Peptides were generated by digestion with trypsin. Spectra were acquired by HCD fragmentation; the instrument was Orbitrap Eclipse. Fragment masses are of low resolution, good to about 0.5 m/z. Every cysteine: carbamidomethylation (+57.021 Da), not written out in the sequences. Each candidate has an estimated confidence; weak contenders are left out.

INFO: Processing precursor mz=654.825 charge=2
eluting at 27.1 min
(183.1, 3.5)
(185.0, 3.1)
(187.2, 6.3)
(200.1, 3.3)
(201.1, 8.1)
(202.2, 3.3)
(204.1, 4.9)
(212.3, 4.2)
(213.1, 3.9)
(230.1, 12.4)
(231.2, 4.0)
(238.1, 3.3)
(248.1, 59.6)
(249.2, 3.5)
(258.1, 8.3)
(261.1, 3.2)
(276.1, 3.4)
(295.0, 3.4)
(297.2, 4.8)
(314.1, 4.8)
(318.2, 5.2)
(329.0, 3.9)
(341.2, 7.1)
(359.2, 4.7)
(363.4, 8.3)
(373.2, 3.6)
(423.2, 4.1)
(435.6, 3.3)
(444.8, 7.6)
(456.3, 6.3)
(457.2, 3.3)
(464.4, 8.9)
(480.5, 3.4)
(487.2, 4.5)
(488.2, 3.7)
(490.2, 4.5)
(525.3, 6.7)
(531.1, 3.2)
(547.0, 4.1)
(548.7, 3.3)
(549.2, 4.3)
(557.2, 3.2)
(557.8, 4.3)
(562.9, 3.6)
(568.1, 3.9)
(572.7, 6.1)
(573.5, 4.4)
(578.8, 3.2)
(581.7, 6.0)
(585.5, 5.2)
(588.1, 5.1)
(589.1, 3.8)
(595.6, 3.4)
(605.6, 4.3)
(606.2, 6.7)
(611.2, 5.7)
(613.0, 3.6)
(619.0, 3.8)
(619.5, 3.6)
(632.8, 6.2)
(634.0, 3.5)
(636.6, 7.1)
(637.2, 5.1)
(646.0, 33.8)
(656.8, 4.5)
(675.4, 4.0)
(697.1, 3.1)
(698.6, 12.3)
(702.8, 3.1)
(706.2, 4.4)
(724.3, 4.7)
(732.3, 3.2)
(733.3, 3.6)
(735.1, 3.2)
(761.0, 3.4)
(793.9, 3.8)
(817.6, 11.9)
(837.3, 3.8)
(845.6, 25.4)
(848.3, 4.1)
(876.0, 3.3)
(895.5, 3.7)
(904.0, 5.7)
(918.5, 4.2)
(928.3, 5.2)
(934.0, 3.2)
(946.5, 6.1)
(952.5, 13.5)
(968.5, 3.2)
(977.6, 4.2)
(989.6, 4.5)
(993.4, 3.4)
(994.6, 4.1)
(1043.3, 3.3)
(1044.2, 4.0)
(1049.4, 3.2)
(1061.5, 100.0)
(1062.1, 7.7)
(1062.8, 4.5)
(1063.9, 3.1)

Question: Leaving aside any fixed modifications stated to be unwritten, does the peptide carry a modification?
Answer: No reportable modification.

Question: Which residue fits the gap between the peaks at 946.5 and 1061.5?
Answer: The match is aspartate (D): gap 115.0, residue mass 115.0.

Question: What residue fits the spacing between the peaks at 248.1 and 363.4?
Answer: The peaks are 115.3 apart, matching aspartate (D) with residue mass 115.0.

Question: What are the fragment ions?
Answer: 230.1 y2-H2O, 248.1 y2, 341.2 b3, 363.4 y3, 456.3 b4, 464.4 y4, 646.0 precursor-H2O²⁺, 698.6 b6, 724.3 y6, 817.6 a7, 845.6 b7, 946.5 b8, 968.5 y8, 1061.5 b9

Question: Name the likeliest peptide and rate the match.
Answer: PSRDELFTDTK [firm, 99%]

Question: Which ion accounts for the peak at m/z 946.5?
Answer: That's b8 at m/z 946.5, in other words the first 8 residues (PSRDELFT), charge 1+.